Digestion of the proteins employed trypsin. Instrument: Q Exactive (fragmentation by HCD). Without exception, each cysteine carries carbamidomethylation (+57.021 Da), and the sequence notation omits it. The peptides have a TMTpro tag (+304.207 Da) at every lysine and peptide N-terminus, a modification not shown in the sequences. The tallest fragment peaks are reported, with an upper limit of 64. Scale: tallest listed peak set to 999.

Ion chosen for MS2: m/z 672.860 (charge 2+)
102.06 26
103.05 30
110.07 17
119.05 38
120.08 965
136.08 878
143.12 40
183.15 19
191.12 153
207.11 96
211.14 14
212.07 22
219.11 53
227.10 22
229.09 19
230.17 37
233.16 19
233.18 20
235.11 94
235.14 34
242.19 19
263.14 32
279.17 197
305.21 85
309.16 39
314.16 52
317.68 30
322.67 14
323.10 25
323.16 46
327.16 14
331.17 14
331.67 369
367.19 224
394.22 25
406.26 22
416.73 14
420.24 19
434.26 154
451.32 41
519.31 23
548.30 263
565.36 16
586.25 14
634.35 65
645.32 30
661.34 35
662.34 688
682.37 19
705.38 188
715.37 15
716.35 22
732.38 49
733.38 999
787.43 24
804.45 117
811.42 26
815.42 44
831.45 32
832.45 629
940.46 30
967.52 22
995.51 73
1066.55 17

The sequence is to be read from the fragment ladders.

Neutral mass 1343.705 Da (precursor m/z 672.860, 2+).

b-ion series, N-terminus onward, starting at 1.007 (a proton):
b1 434.26: +433.25 = E with the terminal +304.21
b2 548.30: +114.04 = N
b3 662.34: +114.04 = N
b4 733.38: +71.04 = A
b5 832.45: +99.07 = V
b6 995.51: +163.06 = Y
b7 1066.55: +71.04 = A
The last b ion falls 260.15 short of MH+ minus water, which corresponds to a gap that may be F + L/I (this step gives no order)

Together the steps give ENNAVYA<260.15>, with each open stretch written as its mass.

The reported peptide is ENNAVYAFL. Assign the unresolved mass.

260.15: FL, 260.152 by calculation
The whole peptide comes to 1343.705 Da, against 1343.705 measured.

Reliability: 0.99
Matched peaks:
- imm(E), 102.06
- imm(F), 120.08
- imm(Y), 136.08
- int. AF-CO, 191.12
- int. YA-CO, 207.11
- int. AF, 219.11
- int. NN, 229.09
- int. YA, 235.11
- int. VY-CO, 235.14
- int. VY, 263.14
- y2, 279.17
- intact tag, 305.21
- a1, 406.26
- b1, 434.26
- b2, 548.30
- a3, 634.35
- b3-NH3, 645.32
- b3, 662.34
- a4, 705.38
- b4-H2O, 715.37
- b4-NH3, 716.35
- b4, 733.38
- a5, 804.45
- b5-NH3, 815.42
- b5, 832.45
- a6, 967.52
- b6, 995.51
- b7, 1066.55